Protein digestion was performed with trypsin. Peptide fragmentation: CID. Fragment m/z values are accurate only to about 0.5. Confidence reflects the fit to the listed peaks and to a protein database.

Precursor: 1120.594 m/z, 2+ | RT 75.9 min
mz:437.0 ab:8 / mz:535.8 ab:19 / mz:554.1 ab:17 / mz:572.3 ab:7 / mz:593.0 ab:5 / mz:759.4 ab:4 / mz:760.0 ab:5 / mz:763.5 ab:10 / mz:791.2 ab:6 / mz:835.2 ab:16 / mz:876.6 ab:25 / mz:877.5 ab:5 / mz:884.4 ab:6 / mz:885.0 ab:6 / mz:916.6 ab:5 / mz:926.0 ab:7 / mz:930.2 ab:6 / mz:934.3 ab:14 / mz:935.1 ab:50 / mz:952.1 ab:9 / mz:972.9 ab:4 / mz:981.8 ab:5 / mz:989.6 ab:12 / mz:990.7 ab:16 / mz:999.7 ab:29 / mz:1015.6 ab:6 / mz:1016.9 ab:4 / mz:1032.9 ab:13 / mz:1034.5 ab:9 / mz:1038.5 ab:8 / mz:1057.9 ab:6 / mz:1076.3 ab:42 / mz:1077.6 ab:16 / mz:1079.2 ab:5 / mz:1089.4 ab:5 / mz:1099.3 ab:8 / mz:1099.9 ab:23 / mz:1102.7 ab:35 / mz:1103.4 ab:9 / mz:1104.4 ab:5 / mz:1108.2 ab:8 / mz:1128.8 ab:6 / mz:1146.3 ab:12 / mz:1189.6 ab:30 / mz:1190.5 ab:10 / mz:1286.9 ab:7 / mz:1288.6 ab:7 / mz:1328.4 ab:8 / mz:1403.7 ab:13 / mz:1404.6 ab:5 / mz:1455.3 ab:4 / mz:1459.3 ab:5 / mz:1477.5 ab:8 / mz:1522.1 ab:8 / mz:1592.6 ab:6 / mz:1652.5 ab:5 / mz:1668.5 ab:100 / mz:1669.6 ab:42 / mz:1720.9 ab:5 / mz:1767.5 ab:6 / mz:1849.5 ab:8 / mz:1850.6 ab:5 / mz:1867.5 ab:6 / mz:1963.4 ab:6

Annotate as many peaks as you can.
763.5 [y6], 876.6 [y7], 989.6 [y8], 1076.3 [y9], 1189.6 [y10], 1288.6 [y11], 1403.7 [y12], 759.4 [y13^2], 1668.5 [y14], 835.2 [y14^2], 884.4 [y15^2], 999.7 [y17^2], 572.3 [b5], 952.1 [b8], 1477.5 [b13], 1592.6 [b14], 1720.9 [b15], 554.1 [b5-H2O], 1146.3 [b10-H2O], 1038.5 [b18-H2O^2], 934.3 [b8-H2O or b16^2], 935.1 [y16^2 or b8-NH3], 990.7 [y17-H2O^2 or b17^2], 877.5 [y7+i], 1190.5 [y10+i], 1404.6 [y12+i], 1669.6 [y14+i]

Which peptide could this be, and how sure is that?
ELETVC[Trioxidation]NDVLSLLDKFLIK
Conf.: 90%

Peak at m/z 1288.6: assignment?
m/z 1288.6 is assigned as y11, that is, the last 11 residues (VLSLLDKFLIK), charge 1+.

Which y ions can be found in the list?
y6, y7, y8, y9, y10, y11, y12, y13, y14, y15 and y17.

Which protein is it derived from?
14-3-3 protein eta (YWHAH, Q04917), residues 92 to 110.

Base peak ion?
It is y14 at m/z 1668.5: the last 14 residues (CNDVLSLLDKFLIK), charge 1+.